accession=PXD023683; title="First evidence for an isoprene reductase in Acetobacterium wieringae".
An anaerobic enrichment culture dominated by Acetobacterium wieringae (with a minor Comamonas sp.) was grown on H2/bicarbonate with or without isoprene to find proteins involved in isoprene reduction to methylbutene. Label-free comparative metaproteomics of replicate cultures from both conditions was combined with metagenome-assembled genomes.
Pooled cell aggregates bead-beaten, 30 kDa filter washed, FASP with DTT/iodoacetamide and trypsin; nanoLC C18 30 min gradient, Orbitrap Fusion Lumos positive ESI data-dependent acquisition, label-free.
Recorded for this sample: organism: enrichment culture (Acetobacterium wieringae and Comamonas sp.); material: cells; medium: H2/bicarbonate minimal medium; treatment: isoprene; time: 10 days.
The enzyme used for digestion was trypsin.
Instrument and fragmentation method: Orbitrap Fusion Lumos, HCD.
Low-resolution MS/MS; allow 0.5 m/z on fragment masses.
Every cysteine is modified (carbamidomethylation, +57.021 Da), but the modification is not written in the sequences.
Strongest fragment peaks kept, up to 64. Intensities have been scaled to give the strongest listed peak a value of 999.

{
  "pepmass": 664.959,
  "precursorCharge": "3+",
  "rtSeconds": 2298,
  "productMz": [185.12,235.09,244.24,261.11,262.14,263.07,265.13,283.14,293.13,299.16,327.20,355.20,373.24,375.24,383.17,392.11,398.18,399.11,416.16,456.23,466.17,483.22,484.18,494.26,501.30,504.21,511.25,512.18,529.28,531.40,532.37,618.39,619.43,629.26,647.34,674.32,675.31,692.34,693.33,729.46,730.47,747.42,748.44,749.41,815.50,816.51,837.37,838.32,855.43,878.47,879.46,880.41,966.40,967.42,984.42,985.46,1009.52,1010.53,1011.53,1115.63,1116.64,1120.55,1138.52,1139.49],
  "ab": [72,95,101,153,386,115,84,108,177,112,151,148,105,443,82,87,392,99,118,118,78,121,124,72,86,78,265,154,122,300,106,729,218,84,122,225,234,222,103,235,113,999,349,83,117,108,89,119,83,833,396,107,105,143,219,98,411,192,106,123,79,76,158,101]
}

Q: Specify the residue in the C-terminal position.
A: That is lysine (K).

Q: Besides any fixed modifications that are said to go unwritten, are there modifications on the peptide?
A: No, nothing to report.

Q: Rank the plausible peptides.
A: EGNDLYYEMMESGVIDK
Match confidence: very strong

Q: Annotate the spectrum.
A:
m/z 262.14: y2
m/z 283.14: b3-H2O
m/z 375.24: y3
m/z 398.18: b4-H2O
m/z 416.16: b4
m/z 501.30: a5
m/z 511.25: b5-H2O
m/z 529.28: b5
m/z 531.40: y5
m/z 532.37: y5 M+1
m/z 618.39: y6
m/z 619.43: y6 M+1
m/z 674.32: b6-H2O
m/z 675.31: b6-NH3
m/z 692.34: b6
m/z 693.33: b6 M+1
m/z 747.42: y7
m/z 748.44: y7 M+1
m/z 837.37: b7-H2O
m/z 855.43: b7
m/z 878.47: y8
m/z 879.46: y8 M+1
m/z 966.40: b8-H2O
m/z 984.42: b8
m/z 985.46: b8 M+1
m/z 1009.52: y9
m/z 1010.53: y9 M+1
m/z 1120.55: y10-H2O
m/z 1138.52: y10
m/z 1139.49: y10 M+1

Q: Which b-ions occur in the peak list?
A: b4, b5, b6, b7 and b8.

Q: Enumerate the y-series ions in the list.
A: y2, y3, y5, y6, y7, y8, y9 and y10.